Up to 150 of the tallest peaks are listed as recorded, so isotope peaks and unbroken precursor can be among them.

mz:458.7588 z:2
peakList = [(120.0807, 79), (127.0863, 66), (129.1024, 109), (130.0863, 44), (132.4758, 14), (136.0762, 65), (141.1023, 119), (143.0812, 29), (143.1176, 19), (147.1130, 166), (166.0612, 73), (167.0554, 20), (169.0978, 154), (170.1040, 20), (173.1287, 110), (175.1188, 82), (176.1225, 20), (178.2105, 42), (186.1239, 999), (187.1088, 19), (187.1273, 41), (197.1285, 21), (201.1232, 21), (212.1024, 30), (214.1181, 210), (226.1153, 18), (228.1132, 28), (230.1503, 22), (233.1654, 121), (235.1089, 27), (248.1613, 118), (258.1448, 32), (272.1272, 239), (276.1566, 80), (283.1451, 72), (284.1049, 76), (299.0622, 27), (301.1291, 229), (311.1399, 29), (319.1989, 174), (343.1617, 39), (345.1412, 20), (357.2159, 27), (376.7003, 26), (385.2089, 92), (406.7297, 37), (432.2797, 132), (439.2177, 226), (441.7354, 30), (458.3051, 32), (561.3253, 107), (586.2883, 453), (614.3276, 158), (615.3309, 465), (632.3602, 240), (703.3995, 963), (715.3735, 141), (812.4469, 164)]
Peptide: NVAAEIATK (prob. 0.99)
Elemental formula: C39H69N11O14; Calculated mass: 915.5025 Da; Error: +0.5 ppm; Bond coverage: 7 of 8; Protein match: Signal recognition particle receptor subunit alpha homolog (LOC113503693, A0A7E5WN53); Position in protein: 329-337; Order not shown by the fragments: N1-V2
Fragment annotation: 129.1024 (y1-H2O) | 130.0863 (y1-NH3) | 143.0812 (int AA) | 147.1130 (y1) | 186.1239 (a2) | 187.1273 (a2 M+1) | 214.1181 (b2) | 230.1503 (y2-H2O) | 248.1613 (y2) | 319.1989 (y3) | 385.2089 (int AAEI) | 432.2797 (y4) | 561.3253 (y5) | 615.3309 (y6-NH3) | 632.3602 (y6) | 703.3995 (y7)

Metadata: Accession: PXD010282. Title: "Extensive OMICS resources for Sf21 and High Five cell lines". The study covers Spodoptera frugiperda and Trichoplusia ni. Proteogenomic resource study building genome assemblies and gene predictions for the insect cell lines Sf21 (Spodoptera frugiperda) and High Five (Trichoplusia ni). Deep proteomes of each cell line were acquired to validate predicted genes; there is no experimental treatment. Sample details: strain: High Five; material: cells; extract: tryptic peptides, high pH reversed-phase prefractionated; method: MaxQuant Andromeda peak list, HCD FTMS. Cleaved with trypsin. Processing: isotope clusters collapsed and converted to charge 1; other peaks left as measured.